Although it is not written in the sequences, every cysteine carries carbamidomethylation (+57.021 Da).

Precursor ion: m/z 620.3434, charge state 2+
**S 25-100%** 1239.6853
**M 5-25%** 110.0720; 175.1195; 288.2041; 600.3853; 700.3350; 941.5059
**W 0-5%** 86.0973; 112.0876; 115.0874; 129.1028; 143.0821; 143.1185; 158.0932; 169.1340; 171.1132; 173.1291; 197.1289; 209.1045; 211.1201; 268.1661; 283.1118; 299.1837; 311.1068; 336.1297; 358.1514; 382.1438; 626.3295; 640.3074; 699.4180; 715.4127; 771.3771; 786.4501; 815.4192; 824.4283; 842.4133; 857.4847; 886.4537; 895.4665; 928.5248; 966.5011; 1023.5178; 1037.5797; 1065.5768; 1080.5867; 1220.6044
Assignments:
  175.1195 y1
  600.3853 y6
  715.4127 y7
  941.5059 y9
  143.0821 b2
  299.1837 b3
  640.3074 b6
  824.4283 b8
  895.4665 b9
  966.5011 b10
  1065.5768 b11
  158.0932 y1-17
  1080.5867 y10-17
  115.0874 a2
  1037.5797 a11
  1239.6853 precursor
  86.0973 imm. L/I
  112.0876 imm. R-17
Peptide: AARPEDIAAAVR - 0.99
Chemical formula: C52H90N18O17
Monoisotopic mass: 1238.6731 Da
Explained intensity: 72%
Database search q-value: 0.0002
From protein: 3-oxoacyl-[acyl-carrier-protein] reductase FabG1 (fabG6, A0ABY3YVC2)
Taxon: Streptomyces rimosus
Stretches of unproven order: P4-E5, I7-A8

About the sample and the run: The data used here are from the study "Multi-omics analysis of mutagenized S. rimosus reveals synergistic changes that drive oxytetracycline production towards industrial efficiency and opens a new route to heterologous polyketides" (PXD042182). Taxon: Streptomyces rimosus subsp. rimosus. Conditions of this sample: material: cells. Proteins were subjected to digestion with trypsin. The experiment used Q Exactive HF as its mass spectrometer. The peak lists were processed by MaxQuant, which moves fragments of known charge to their 1+ m/z.